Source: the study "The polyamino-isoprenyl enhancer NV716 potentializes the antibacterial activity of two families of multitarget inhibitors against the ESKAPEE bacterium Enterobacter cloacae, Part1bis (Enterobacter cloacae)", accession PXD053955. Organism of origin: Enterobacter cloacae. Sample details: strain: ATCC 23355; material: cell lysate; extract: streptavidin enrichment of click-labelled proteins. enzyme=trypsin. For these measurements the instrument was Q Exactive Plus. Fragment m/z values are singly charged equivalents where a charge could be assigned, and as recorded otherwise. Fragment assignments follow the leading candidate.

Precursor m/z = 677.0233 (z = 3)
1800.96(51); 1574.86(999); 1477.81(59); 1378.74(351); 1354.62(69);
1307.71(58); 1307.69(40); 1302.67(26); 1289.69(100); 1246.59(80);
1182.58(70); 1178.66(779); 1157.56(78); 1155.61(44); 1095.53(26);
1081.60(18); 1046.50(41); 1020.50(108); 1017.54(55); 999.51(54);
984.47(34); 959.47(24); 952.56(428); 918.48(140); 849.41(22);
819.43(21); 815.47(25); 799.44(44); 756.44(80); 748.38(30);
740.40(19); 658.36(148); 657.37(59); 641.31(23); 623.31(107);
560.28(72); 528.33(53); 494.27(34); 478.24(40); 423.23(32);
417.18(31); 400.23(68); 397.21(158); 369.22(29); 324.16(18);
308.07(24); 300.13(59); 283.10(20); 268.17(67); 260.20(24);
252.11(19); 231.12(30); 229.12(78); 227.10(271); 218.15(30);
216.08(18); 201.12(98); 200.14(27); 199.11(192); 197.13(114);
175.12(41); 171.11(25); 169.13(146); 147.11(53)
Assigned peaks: 175.12 y_1+, 400.23 y_3+, 528.33 y_4+, 657.37 y_5+, 756.44 y_6+, 952.56 y_8+, 1081.60 y_9+, 1178.66 y_10+, 1307.69 y_11+, 1378.74 y_12+, 1477.81 y_13+, 1574.86 y_14+, 1800.96 y_16+, 229.12 b_2+, 1289.69 y_11-H2O+, 201.12 a_2+, 169.13 internal-PV-CO, 171.11 internal-VA, 197.13 internal-PV, 199.11 internal-EP-CO, 227.10 internal-EP, 268.17 internal-PVA, 324.16 internal-PEP, 397.21 internal-EPVA, 423.23 internal-PEPV, 494.27 internal-PEPVA, 623.31 internal-PEPVAE
First choice: VEPEPVAEPEPVVEKPQR
Posterior probability: 99%
Chemical formula: C90H145N23O30 | Calculated monoisotopic mass: 2028.0528 Da | Precursor mass error: -2.3 ppm | Share of listed intensity explained: 72% | Backbone bonds with an ion: 13 of 17 | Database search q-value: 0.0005 | Source protein: Cell division protein ZipA (zipA, A0A330GIE0) | Protein's organism: Enterobacter cloacae | Residues whose order the peaks leave open: V1-E2, P3-E4, P11-V12, P16-Q17